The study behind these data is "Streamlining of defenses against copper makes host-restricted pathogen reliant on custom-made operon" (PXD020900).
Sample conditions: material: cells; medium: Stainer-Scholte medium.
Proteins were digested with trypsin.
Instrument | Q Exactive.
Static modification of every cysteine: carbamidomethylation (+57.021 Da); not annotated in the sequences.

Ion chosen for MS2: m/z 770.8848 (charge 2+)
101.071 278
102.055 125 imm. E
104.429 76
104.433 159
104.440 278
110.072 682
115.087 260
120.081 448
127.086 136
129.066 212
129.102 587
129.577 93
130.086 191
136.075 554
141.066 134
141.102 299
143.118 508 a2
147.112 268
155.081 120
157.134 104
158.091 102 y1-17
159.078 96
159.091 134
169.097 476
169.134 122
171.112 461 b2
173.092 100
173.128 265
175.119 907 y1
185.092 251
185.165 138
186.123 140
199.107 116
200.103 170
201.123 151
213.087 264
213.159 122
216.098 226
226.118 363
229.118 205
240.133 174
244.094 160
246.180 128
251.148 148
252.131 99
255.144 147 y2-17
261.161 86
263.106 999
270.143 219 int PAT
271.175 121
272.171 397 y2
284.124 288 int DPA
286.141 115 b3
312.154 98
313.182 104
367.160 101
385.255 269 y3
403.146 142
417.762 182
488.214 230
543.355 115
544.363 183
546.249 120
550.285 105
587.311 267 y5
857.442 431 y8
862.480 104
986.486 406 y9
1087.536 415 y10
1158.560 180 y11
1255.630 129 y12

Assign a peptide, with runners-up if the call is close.
GIDPATEGNVSDIPR
Confidence in the match: 0.99
Alternatives: -

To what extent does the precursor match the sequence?
We calculate m/z 770.8837, so the error is +1.4 ppm.

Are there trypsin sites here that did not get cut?
The peptide contains none.

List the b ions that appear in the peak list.
b2 and b3.